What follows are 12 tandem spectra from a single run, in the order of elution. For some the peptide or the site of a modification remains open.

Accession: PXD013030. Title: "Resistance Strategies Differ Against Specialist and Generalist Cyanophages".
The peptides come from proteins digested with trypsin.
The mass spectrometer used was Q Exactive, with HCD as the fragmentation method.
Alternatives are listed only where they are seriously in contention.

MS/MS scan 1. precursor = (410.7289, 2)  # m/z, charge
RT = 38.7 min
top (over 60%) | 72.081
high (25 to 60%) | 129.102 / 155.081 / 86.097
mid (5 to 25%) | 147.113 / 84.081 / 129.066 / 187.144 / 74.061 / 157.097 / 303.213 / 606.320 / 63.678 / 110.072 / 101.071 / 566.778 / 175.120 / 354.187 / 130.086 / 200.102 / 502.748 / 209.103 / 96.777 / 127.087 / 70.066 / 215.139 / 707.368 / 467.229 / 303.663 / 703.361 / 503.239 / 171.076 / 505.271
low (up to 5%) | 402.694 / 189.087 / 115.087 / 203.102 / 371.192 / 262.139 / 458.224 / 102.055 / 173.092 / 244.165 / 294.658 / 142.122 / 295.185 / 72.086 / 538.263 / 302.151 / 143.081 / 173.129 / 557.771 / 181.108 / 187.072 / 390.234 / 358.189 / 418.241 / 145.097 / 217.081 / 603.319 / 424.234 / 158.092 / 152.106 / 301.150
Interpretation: LTTSDKR [near certain]
Mods: none; Precursor mass error: -2.2 ppm; Cleavage: one end was not made by the enzyme; Order taken from the database: none
Peaks accounted for: y1 (175.12), y2 (303.21), y3 (418.24), y4 (505.27), y5 (606.32), y5^2+ (303.66), y6 (707.37), y6^2+ (354.19), b2 (215.14), y1-NH3 (158.09), y5-H2O^2+ (294.66), a2 (187.14), immonium T (74.06), immonium K-NH3 (84.08), immonium L/I (86.10)

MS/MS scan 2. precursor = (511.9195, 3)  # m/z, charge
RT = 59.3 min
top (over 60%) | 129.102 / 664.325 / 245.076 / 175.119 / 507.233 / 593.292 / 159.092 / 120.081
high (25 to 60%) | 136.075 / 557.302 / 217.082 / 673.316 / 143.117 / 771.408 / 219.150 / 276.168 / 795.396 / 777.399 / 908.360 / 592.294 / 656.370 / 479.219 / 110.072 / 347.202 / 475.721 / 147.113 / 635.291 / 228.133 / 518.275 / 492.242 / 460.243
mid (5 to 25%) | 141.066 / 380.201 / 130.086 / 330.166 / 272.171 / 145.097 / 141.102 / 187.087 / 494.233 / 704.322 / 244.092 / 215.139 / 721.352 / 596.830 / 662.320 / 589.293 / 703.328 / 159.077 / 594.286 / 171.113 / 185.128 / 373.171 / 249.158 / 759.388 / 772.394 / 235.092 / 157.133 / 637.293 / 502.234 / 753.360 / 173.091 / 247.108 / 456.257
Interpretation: (cam)-RLETVDQQC(cam)ATR [toss-up]; RLE(cam)TVDQQC(cam)ATR [long shot]
Localization is not certain.
Peaks accounted for (first sequence): y1 (175.12), y2 (276.17), y3 (347.20), y4 (507.23), y5 (635.29), b3 (456.26), b4 (557.30), b5 (656.37), b6 (771.41), b9^2+ (594.29), y6-H2O^2+ (373.17), internal-ETV (330.17)

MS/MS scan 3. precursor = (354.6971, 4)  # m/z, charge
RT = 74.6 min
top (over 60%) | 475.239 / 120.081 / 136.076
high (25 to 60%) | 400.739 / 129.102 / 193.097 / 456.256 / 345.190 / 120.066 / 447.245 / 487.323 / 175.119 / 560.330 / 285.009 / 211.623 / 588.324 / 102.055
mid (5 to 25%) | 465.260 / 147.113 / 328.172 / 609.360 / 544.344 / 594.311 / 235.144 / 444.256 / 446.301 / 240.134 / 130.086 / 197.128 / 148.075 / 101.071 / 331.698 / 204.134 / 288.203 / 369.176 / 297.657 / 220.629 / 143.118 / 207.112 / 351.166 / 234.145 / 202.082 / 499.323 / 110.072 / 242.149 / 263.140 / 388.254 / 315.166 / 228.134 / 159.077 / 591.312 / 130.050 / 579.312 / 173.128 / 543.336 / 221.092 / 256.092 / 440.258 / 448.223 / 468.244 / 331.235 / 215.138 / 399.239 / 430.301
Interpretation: EKEVELRDQIR as its M+1 isotope [near certain]
Mods: none; Order taken from the database: E1-K2, E3-V4, L6-Q9
Peaks accounted for: y1 (175.12), y2 (288.20), y6^2+ (400.74), y7^2+ (465.26), y9^2+ (579.31), y3-NH3 (399.24), y7-H2O^2+ (456.26), b2-H2O (240.13), b3-H2O (369.18), b4-H2O (468.24), a1 (102.06), immonium Q (101.07)

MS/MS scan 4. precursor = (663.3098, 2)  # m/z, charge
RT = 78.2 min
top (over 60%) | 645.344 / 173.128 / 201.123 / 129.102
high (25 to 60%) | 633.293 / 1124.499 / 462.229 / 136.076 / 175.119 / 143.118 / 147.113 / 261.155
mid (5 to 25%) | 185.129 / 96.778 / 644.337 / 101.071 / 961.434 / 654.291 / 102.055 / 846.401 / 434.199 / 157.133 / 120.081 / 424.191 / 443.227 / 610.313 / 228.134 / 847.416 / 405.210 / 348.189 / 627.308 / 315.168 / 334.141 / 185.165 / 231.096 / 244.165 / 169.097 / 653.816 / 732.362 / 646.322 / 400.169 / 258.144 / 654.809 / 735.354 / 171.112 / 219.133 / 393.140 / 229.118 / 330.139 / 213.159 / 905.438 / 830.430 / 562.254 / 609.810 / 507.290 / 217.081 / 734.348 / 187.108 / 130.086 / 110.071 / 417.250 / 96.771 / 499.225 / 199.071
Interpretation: TVYDNVAQGSDR as its M+1 isotope [near certain]
Mods: none; Order taken from the database: T1-V2, G9-D11
Peaks accounted for: y1 (175.12), y4 (434.20), y5 (562.25), y6 (633.29), y7 (732.36), y8 (846.40), y9 (961.43), y10 (1124.50), b2 (201.12), a2 (173.13), precursor-NH3^2+ (654.29), internal-YDN (393.14), immonium Q (101.07), immonium Y (136.08)

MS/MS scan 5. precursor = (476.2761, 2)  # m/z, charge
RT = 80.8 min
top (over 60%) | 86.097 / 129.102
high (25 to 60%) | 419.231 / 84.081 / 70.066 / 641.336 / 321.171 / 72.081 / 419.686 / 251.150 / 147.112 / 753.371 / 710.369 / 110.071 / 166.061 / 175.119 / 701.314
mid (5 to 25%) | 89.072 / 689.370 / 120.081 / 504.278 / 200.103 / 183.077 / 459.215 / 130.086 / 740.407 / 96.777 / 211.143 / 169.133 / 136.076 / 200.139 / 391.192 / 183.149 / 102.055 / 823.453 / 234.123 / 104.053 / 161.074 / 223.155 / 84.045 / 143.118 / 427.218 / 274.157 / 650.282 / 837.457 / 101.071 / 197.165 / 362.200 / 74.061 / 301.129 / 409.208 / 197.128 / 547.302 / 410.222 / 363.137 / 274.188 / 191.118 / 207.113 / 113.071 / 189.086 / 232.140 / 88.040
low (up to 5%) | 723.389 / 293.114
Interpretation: LPVHLSER as its M+1 isotope [near certain]
Mods: none; Order taken from the database: S6-E7
Peaks accounted for: y1 (175.12), y3 (391.19), y4 (504.28), y5 (641.34), y5^2+ (321.17), y6 (740.41), y7 (837.46), y7^2+ (419.23), b2 (211.14), y7-H2O^2+ (410.22), a2 (183.15), immonium P (70.07), immonium V (72.08), immonium E-H2O (84.05), immonium L/I (86.10), immonium E (102.06), immonium H (110.07)

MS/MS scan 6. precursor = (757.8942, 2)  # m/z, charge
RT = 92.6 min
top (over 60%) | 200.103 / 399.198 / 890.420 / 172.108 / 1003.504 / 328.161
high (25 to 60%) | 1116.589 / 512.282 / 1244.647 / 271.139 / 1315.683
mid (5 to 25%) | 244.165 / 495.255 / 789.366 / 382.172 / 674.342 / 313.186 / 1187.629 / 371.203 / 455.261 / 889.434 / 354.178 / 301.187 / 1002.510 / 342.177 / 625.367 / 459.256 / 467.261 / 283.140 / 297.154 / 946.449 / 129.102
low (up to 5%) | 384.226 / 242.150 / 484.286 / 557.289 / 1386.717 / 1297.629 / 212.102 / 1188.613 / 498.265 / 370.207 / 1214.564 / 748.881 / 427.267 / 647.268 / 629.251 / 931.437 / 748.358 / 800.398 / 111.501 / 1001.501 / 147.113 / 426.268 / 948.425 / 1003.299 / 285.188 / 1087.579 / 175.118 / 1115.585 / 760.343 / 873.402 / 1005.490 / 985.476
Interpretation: AAGQALTTP(ox)PLESSR [long shot]; AAGQALTTPP(ox)LESSR [long shot]
Localization is not certain.
Peaks accounted for (first sequence): y1 (175.12), y9 (1003.50), y10 (1116.59), y11 (1187.63), y12 (1315.68), b3 (200.10), b4 (328.16), b5 (399.20), b6 (512.28), b5-NH3 (382.17), b6-NH3 (495.26), a3 (172.11), a5 (371.20), a6 (484.29), precursor-H2O^2+ (748.88), internal-QAL (313.19), internal-GQAL (370.21)

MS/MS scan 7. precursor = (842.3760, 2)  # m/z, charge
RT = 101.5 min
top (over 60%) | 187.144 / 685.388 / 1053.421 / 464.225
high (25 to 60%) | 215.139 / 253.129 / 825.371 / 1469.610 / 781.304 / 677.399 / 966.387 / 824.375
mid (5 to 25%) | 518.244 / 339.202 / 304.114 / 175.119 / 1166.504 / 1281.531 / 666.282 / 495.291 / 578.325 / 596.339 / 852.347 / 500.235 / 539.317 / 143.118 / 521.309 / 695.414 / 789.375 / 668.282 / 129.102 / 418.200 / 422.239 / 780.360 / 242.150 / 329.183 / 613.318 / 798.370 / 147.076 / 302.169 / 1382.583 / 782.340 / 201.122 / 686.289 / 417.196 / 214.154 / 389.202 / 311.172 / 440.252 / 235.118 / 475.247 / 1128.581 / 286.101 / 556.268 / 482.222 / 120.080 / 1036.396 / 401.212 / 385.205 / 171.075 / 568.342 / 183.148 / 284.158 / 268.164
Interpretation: TISTDISNADSDPNPH [near certain]
Mods: none; Precursor mass error: -0.5 ppm; Cleavage: one end was not made by the enzyme; Order taken from the database: T1-I2, S11-D12, P13-N14, P15-H16
Peaks accounted for: y2 (253.13), y4 (464.23), y6 (666.28), y7 (781.30), y8 (852.35), y9 (966.39), y10 (1053.42), y11 (1166.50), y12 (1281.53), y13 (1382.58), y14 (1469.61), b2 (215.14), b3 (302.17), b5 (518.24), y2-H2O (235.12), y10-NH3 (1036.40), b3-H2O (284.16), b4-H2O (385.21), b5-H2O (500.24), b6-H2O (613.32), a2 (187.14), internal-IS (201.12), internal-STD-H2O (286.10), internal-STD (304.11), internal-ISTD (417.20)

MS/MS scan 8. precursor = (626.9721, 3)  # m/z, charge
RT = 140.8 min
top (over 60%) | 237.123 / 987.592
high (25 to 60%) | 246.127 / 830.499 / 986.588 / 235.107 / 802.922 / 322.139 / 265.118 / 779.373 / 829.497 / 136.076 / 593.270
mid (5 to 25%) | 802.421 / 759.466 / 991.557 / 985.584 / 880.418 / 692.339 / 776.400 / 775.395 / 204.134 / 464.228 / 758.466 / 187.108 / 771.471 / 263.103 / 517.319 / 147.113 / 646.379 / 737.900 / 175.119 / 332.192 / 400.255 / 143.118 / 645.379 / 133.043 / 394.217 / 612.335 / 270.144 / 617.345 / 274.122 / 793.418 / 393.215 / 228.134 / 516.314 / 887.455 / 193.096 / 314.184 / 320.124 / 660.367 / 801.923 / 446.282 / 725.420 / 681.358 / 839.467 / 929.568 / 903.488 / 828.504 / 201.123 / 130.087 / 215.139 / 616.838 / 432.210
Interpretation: (cam)-TKLPDLNC(cam)TSVESAMR [long shot]; TK(cam)LPDLNC(cam)TSVESAMR [long shot]
Localization is not certain.
Peaks accounted for (first sequence): y1 (175.12), y4 (464.23), y5 (593.27), y6 (692.34), y7 (779.37), y8 (880.42), b3 (400.26), b5 (612.34), b6 (725.42), b7 (839.47), b2-NH3 (270.14), immonium C(cam) (133.04)

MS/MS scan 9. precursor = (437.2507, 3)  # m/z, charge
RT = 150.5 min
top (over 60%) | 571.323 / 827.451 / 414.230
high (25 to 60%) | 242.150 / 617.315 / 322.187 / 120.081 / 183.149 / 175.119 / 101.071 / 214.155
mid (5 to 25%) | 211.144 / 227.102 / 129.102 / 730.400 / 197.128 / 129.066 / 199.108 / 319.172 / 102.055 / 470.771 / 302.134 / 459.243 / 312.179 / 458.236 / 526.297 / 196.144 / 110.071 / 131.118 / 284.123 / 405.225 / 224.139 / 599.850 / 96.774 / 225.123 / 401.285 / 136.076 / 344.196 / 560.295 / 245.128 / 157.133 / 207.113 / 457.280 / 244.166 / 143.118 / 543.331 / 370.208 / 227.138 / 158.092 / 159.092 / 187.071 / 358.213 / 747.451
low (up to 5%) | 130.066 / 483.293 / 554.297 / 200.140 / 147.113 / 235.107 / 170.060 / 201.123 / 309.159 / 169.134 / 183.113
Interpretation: GALQIPIGTFHR [near certain]
Mods: none; Precursor mass error: +0.0 ppm; Cleavage: one end was not made by the enzyme; Order taken from the database: G1-A2
Peaks accounted for: y1 (175.12), y2 (312.18), y3 (459.24), y4 (560.30), y5 (617.32), y5^2+ (309.16), y6 (730.40), y7 (827.45), y7^2+ (414.23), y8^2+ (470.77), b2 (129.07), b3 (242.15), b4 (370.21), b5 (483.29), y1-NH3 (158.09), y7-H2O^2+ (405.23), b3-H2O (224.14), a2 (101.07), a3 (214.16), internal-IP-CO (183.15), internal-IP (211.14), immonium H (110.07), immonium F (120.08)

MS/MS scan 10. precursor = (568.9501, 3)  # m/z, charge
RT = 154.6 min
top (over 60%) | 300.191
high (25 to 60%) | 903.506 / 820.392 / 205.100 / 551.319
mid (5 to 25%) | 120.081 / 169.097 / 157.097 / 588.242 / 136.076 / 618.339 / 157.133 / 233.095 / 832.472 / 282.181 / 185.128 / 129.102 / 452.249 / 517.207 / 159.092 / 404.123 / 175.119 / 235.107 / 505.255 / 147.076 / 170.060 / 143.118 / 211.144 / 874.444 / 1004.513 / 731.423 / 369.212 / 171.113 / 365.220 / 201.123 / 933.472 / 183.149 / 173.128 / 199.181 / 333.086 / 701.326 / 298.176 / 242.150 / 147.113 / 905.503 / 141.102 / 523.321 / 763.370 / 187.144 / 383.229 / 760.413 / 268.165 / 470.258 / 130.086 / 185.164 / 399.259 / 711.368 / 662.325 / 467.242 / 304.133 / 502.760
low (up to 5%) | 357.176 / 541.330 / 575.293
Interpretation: (cam)-C(cam)DALAIAIGTSHGAYK [likely]
Peaks accounted for: y1 (147.11), y5 (575.29), y6 (662.33), y7 (763.37), y8 (820.39), y9 (933.47), y9^2+ (467.24), y10 (1004.51), y10^2+ (502.76), b2 (333.09), b3 (404.12), b4 (517.21), b5 (588.24), b6 (701.33), y1-H2O (129.10), y1-NH3 (130.09), y2-NH3^2+ (147.08), internal-AIG (242.15), immonium Y (136.08)

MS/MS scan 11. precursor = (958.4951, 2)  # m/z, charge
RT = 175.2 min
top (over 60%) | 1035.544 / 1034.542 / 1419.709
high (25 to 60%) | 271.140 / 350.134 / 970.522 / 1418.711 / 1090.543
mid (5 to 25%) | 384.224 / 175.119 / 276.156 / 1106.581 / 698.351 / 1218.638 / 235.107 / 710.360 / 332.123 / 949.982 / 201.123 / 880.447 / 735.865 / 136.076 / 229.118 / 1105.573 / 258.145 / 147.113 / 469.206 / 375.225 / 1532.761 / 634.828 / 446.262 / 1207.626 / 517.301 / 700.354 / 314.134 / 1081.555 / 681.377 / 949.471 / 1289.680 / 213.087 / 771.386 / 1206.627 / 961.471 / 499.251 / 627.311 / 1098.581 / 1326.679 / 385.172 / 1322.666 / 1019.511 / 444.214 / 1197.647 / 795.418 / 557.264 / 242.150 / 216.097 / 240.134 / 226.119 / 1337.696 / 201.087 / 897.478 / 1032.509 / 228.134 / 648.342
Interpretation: (cam)-VNIDQAKAEELMAAVEK [likely]
Peaks accounted for: y1 (147.11), y2 (276.16), y3 (375.23), y4 (446.26), y5 (517.30), y6 (648.34), y9 (1019.51), y10 (1090.54), y11 (1218.64), y12 (1289.68), y14 (1532.76), y16^2+ (880.45), b2 (271.14), b3 (384.22), b4 (499.25), b5 (627.31), b6 (698.35), b8 (897.48), b11^2+ (634.83), b12^2+ (700.35), b13^2+ (735.87), b14^2+ (771.39), y2-H2O (258.15), precursor-NH3^2+ (949.98), internal-AAV (242.15)

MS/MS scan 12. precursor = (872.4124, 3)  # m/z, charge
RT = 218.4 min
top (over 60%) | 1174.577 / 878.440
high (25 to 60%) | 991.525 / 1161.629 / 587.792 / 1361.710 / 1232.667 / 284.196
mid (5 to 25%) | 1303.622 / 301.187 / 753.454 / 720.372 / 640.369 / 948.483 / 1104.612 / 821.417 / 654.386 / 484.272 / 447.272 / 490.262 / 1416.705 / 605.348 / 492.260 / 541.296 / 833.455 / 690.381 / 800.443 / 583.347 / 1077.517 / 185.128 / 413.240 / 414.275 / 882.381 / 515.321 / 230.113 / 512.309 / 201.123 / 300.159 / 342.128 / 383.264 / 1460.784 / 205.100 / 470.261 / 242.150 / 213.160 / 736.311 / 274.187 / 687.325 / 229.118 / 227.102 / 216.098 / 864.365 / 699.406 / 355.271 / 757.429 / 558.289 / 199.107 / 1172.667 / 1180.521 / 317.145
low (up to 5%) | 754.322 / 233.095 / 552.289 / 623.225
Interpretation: TMC(cam)TFLGASTQLEPEDLDLSMVR as its M+1 isotope [near certain]
Mods: carbamidomethylation on C3; Order taken from the database: T1-M2, C3-L6, G7-A8, S9-Q11, S20-M21, V22-R23
Peaks accounted for: y2 (274.19), y4 (492.26), y5 (605.35), y6 (720.37), y7 (833.46), y8 (948.48), y9 (1077.52), y10 (1174.58), y10^2+ (587.79), y11 (1303.62), y12 (1416.71), b2 (233.10), b6 (754.32), b8 (882.38), b6-H2O (736.31), b11-H2O (1180.52), a2 (205.10), internal-GAS (216.10), internal-LGA (242.15), internal-STQ (317.15), internal-PED (342.13)